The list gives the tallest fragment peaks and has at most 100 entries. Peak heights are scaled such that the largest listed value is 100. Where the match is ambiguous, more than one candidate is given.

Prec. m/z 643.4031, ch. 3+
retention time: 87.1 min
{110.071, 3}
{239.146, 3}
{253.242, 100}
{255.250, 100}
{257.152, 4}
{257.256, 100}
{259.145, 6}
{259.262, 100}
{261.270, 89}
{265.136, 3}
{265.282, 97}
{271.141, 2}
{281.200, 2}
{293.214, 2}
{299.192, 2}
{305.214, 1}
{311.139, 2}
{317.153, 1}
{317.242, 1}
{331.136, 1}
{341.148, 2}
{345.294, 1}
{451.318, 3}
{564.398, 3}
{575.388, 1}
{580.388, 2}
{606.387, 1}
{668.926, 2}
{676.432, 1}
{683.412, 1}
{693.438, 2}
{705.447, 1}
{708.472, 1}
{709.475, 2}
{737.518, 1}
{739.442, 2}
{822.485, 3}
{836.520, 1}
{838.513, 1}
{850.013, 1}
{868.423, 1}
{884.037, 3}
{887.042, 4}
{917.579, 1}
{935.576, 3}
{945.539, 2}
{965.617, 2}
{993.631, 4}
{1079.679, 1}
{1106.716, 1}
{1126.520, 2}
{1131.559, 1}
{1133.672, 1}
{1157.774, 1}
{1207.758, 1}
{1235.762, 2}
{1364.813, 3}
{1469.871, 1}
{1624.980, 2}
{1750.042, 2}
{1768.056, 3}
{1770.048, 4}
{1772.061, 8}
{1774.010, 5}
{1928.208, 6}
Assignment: (+304.21)-K(+304.21)QQLEELK(+304.21), probability 75%; else (+304.21)-K(+304.21)QQIEELK(+304.21), probability 15%
Measured neutral mass: 1927.187 Da
Matched peaks, assuming the first: tag ion = 305.214, y1 = 451.318, y2 = 564.398, y3-NH3 = 676.432, y3 = 693.438, b1 = 737.518, b7++ = 739.442, y4 = 822.485, y5-H2O = 917.579, y5 = 935.576, b3 = 993.631, b4 = 1106.716, a5 = 1207.758, b5 = 1235.762, b6 = 1364.813

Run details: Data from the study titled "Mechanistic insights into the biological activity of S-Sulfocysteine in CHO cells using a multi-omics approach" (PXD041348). In terms of species, the sample is from Cricetulus griseus. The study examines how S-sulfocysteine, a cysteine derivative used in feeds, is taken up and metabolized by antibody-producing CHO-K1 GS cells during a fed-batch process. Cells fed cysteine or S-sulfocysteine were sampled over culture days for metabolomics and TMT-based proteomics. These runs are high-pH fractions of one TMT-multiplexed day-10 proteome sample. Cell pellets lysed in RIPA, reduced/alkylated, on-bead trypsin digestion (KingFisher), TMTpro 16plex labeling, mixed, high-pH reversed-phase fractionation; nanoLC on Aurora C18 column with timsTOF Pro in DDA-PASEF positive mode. The sample: run type: fraction series; strain: CHO-K1 GS; material: cells; extract: tryptic peptides, high pH reversed-phase fraction; fraction: fraction 3. The digesting enzyme was trypsin. Data acquired on timsTOF Pro.